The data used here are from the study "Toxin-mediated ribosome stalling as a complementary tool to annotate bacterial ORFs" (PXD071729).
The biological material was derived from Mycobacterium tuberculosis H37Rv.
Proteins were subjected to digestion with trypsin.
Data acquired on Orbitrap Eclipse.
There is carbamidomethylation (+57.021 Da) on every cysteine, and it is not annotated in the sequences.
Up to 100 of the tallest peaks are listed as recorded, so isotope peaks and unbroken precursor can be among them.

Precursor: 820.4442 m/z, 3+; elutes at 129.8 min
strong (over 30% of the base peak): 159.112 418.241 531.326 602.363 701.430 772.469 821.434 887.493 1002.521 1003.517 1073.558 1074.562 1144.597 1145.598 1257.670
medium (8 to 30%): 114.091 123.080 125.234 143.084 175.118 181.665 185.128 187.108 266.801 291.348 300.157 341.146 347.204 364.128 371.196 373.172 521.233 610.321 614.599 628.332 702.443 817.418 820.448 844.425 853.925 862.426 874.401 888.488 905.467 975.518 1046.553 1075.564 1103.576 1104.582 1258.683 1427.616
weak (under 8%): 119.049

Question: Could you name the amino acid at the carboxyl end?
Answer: Arginine, symbol R.

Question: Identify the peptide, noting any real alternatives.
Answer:
1. SVGEIAAYAIAGVIAADDAVALAATR (99%)

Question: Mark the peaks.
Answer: 1144.597 is y12 | 1073.558 is y11 | 602.363 is y6 | 1002.521 is y10 | 1145.598 is y12 M+1 | 887.493 is y9 | 1257.670 is y13 | 531.326 is y5 | 1074.562 is y11 M+1 | 159.112 is a2 | 772.469 is y8 | 701.430 is y7 | 1003.517 is y10 M+1 | 418.241 is y4 | 175.118 is y1 | 1258.683 is y13 M+1 | 1103.576 is b12 | 820.448 is p³⁺ | 187.108 is b2 | 347.204 is y3 | 862.426 is b9 | 371.196 is int. GEIA | 373.172 is b4 | 1104.582 is b12 M+1 | 610.321 is b7-H2O | 300.157 is int. GEI | 1075.564 is y11 M+2 | 975.518 is b10 | 844.425 is b9-H2O | 1046.553 is b11 | 628.332 is b7 | 185.128 is int. IA